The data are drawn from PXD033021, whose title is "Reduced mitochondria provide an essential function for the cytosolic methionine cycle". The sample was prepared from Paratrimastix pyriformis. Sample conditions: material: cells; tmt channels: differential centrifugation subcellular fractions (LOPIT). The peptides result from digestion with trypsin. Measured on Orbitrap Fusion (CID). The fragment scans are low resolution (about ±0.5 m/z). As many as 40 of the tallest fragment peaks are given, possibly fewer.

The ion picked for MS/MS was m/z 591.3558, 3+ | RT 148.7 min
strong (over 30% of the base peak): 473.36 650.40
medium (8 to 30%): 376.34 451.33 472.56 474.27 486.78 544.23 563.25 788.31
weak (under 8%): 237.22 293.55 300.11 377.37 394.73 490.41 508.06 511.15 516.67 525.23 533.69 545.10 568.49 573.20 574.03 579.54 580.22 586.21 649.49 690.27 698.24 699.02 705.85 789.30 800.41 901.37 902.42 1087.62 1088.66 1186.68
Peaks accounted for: 650.40 [b9++] | 473.36 [y2] | 544.23 [b7++] | 451.33 [b5++] | 486.78 [b6++] | 376.34 [y1] | 474.27 [y2 isotope] | 788.31 [b4] | 563.25 [b2] | 1087.62 [b7] | 568.49 [y3-H2O] | 394.73 [b4++] | 237.22 [y2++] | 1186.68 [b8] | 1088.66 [b7 isotope] | 800.41 [y5] | 789.30 [b4 isotope]
Rank 1: [TMT6plex]-FWPQIADVLPK[TMT6plex]
Posterior probability: 0.99
PTMs: a TMT 6/10/11-plex tag on the N-terminus and a TMT 6/10/11-plex tag on K11 | Theoretical neutral mass: 1771.0438 Da | Error: +1.0 ppm | Protein match: 26S proteasome non-ATPase regulatory subunit 1 B (PAPYR_5633, A0ABQ8UL47) | Position in protein: 42-52 | Measured neutral mass: 1771.046 Da | Order not shown by the fragments: F1-W2, P3-Q4